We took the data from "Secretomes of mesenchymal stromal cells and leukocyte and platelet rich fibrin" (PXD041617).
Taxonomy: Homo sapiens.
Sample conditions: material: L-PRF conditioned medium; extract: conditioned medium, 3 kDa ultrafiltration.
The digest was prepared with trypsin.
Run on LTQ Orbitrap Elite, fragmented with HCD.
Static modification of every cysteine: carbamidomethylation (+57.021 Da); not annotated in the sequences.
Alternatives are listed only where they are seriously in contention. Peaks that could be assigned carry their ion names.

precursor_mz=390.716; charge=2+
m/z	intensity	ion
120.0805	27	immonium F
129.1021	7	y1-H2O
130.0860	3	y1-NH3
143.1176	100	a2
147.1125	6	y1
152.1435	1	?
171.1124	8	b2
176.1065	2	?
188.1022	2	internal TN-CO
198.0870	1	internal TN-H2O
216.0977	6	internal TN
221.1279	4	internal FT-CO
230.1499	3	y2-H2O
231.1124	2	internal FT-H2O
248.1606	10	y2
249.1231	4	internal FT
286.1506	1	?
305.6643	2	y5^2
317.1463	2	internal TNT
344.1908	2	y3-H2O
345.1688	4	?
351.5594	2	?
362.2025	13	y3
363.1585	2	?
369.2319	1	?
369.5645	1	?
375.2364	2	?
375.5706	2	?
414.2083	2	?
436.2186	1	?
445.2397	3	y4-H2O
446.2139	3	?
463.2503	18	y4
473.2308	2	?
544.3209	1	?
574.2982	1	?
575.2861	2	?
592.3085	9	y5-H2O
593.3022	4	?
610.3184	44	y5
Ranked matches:
* GIFTNTK (0.99)
Chemical formula: C35H57N9O11
Bonds covered: 5 of 6
Protein match: Fibrinogen alpha chain (FGA, P02671)
Protein positions: 552-558
Peptide ends: one end was not made by the enzyme